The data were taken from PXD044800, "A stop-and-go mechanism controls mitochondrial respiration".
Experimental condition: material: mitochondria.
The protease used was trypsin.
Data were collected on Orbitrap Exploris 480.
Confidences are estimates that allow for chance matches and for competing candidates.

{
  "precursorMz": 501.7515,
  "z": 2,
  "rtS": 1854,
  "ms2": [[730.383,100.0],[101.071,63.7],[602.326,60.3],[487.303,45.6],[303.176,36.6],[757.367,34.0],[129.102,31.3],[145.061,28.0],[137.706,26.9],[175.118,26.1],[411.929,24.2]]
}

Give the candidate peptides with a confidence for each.
GSQQDALQR
Posterior probability: 99%

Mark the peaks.
175.12 [y1+], 303.18 [y2+], 487.30 [y4+], 602.33 [y5+], 730.38 [y6+], 145.06 [b2+], 101.07 [Imm-Q]

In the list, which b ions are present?
b2.

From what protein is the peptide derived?
Mitochondrial distribution and morphology protein 31 (MDM31, P38880), residues 198 to 206.

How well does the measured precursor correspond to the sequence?
Calculated m/z 501.7518 implies an error of -0.6 ppm.